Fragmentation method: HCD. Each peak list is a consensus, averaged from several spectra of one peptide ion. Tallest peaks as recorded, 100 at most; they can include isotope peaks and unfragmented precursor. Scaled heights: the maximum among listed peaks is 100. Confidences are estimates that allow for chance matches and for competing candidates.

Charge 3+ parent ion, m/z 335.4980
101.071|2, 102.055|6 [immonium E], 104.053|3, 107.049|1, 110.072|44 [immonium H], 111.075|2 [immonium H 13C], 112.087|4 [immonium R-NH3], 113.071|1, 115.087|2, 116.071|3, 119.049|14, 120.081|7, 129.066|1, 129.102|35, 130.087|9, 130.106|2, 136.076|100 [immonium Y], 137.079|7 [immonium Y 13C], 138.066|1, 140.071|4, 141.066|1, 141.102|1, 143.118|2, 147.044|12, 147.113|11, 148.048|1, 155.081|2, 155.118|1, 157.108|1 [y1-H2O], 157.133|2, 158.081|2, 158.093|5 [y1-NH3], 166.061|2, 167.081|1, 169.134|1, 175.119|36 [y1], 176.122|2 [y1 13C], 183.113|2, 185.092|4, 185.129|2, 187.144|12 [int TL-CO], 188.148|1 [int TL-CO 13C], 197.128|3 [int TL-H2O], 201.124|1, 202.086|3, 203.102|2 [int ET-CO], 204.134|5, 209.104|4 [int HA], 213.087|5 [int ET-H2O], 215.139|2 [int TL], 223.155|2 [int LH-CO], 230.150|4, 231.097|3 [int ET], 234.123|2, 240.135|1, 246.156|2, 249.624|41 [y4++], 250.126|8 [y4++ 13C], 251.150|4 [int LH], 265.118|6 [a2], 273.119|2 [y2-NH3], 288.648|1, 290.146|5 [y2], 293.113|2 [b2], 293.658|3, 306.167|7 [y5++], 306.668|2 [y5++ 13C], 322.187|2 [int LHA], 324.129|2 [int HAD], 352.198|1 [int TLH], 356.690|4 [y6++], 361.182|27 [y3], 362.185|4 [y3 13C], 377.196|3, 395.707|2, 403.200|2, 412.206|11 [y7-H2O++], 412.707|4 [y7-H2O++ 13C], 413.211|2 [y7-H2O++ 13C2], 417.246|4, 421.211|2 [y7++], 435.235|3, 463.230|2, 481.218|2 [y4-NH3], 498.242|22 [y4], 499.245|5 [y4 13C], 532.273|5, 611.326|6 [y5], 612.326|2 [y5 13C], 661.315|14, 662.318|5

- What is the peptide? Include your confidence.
  YETLHADR 99%

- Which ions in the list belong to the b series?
  b2.

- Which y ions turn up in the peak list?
  y1, y2, y3, y4, y5, y6 and y7.

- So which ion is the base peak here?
  The ion at m/z 136.076 is immonium Y, corresponding to the immonium ion of tyrosine.

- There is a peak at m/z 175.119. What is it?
  The signal at m/z 175.119 corresponds to y1, namely the last residue (R), charge 1+.